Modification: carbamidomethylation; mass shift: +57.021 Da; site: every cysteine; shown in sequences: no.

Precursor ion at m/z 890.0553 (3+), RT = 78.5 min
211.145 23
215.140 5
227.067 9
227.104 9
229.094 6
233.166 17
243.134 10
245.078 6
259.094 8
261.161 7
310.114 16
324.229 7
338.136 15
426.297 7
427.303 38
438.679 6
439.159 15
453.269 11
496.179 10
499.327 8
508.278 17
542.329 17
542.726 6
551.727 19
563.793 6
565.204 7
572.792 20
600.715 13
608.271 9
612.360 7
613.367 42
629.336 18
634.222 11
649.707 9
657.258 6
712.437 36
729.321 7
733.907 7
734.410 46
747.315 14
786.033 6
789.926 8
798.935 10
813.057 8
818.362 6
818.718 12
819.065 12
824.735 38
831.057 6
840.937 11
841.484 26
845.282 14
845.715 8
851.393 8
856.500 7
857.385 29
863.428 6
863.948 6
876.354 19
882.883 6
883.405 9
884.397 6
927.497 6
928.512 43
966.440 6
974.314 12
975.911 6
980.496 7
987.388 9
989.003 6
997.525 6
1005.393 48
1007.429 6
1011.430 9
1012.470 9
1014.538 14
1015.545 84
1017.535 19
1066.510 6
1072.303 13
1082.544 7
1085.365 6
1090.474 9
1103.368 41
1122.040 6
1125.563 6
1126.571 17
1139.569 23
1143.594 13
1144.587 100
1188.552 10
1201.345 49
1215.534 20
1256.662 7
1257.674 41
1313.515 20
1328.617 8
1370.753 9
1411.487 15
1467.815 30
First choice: GHDEGS(+79.97)S(+79.97)LEEPLIESSEVADNR(+6.02)K(+4.03)
Estimated confidence: 99%
PTMs: phosphorylation on S6, phosphorylation on S7, a heavy SILAC label on R22 and a SILAC label on K23
Elemental formula: C96[13C]6H162[2H]4N30O49P2
Theoretical neutral mass: 2667.1348 Da
Explained intensity: 63%
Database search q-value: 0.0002
Source protein: Zinc finger protein Helios (IKZF2, Q9UKS7)
Protein positions: 73-95
Organism: Homo sapiens
Order taken from the database: G1-D3, S6-E9, N21-K23
Fragment ions: 427.303 is y3 +NR(+6.02)K(+4.03) | 542.329 is y4 +D | 613.367 is y5 +A | 712.437 is y6 +V | 841.484 is y7 +E | 928.512 is y8 +S | 1015.545 is y9 +S | 508.278 is y9(2+) | 1144.587 is y10 +E | 572.792 is y10(2+) | 1257.674 is y11 +I | 629.336 is y11(2+) | 1370.753 is y12 +L | 1467.815 is y13 +P | 734.410 is y13(2+) | 798.935 is y14(2+) +E | 310.114 is b3 +GHD | 439.159 is b4 +E | 496.179 is b5 +G | 1072.303 is b9 | 1201.345 is b10 +E | 649.707 is b11(2+) +P | 1411.487 is b12 +L | 997.525 is y9-H2O | 1126.571 is y10-H2O | 563.793 is y10-H2O(2+) | 789.926 is y14-H2O(2+) | 1066.510 is y19-H3PO4(2+) | 1188.552 is y21-H3PO4(2+) | 565.204 is b6-H3PO4 | 845.282 is b8-H3PO4 | 1103.368 is b10-H3PO4 | 600.715 is b11-H3PO4(2+) | 1313.515 is b12-H3PO4 | 657.258 is b12-H3PO4(2+) | 857.385 is parent-H3PO4(3+) | 211.145 is PL internal | 215.140 is LE-CO internal | 227.067 is DE-H2O internal | 227.104 is EP internal | 243.134 is LE internal | 245.078 is DE internal | 259.094 is EE internal | 324.229 is PLI internal | 453.269 is EPLI internal

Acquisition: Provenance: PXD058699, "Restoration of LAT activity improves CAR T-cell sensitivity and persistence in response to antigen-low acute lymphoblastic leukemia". Species sampled: Homo sapiens. Recorded for this sample: strain: Jurkat (CD22BBz CAR clone) co-incubated with NALM6; material: cells; time: 15 min co-incubation; extract: phosphopeptides (TiO2 and Fe-NTA enrichment); fraction: high pH fraction 6. Digested with trypsin. The spectra come from Q Exactive HF-X, and fragmentation was by HCD.